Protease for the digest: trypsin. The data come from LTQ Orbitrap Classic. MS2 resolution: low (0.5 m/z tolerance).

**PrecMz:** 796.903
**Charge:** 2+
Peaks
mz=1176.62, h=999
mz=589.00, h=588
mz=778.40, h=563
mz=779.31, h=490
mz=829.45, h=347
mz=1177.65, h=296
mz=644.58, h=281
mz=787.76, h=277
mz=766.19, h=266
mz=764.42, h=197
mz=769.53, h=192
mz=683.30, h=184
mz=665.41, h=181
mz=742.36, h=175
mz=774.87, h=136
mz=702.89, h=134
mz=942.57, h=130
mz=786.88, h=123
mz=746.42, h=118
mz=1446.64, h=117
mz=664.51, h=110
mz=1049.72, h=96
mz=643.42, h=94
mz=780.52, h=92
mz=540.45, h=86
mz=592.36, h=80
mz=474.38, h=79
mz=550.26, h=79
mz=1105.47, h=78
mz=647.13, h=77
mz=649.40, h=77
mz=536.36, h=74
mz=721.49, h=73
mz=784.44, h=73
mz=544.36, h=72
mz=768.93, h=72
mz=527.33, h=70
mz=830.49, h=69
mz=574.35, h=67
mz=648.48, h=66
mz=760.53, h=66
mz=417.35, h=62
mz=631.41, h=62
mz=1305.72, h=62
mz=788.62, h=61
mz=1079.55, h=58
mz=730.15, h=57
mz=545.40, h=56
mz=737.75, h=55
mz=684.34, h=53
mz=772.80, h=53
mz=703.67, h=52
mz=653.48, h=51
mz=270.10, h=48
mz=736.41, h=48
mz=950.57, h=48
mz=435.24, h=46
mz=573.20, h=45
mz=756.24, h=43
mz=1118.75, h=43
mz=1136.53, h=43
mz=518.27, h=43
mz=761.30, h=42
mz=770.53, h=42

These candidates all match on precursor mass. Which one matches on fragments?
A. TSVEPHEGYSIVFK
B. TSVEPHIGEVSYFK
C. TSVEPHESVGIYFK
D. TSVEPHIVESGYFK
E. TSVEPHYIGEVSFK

Option B.

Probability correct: 99%
Fragment ions: 544.36 (y4+) | 643.42 (y5+) | 829.45 (y7+) | 942.57 (y8+) | 1079.55 (y9+) | 540.45 (y9++) | 1176.62 (y10+) | 589.00 (y10++) | 1305.72 (y11+) | 653.48 (y11++) | 702.89 (y12++) | 417.35 (b4+) | 764.42 (b7+) | 950.57 (b9+) | 1049.72 (b10+) | 1136.53 (b11+) | 1446.64 (b13+) | 527.33 (y4-NH3+) | 644.58 (y11-H2O++) | 270.10 (b3-H2O+) | 736.41 (a7+) | 746.42 (b7-H2O+ or y13++) | 787.76 (p-H2O++) | 830.49 (y7+ iso1) | 1177.65 (y10+ iso1)